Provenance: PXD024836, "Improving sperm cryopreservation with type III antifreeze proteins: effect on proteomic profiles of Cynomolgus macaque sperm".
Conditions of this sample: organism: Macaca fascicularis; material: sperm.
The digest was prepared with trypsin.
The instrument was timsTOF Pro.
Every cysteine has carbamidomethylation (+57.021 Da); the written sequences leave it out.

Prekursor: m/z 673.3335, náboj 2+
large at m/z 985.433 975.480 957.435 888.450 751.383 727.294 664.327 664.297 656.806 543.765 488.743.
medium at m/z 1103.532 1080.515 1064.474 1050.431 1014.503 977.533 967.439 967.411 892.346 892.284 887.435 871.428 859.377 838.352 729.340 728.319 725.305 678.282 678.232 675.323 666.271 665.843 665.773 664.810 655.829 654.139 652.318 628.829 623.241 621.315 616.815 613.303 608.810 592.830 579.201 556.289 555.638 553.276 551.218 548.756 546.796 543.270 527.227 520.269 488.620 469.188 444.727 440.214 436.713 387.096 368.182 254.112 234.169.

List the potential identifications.
ELQSHENFLTK (prob. 99%)

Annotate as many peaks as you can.
751.383 y6, 888.450 y7, 444.727 y7^2, 975.480 y8, 1103.532 y9, 608.810 y10^2, 838.352 b7, 985.433 b8, 871.428 y7-17, 543.270 y9-18^2, 543.765 y9-17^2, 440.214 b4-18, 967.411 b8-18, 1080.515 b9-18, 957.435 a8, 664.327 p-18^2, 664.810 p-17^2

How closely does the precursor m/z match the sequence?
From the calculated m/z, 673.3410, an error of -11.1 ppm follows.

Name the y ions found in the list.
y6, y7, y8, y9 and y10.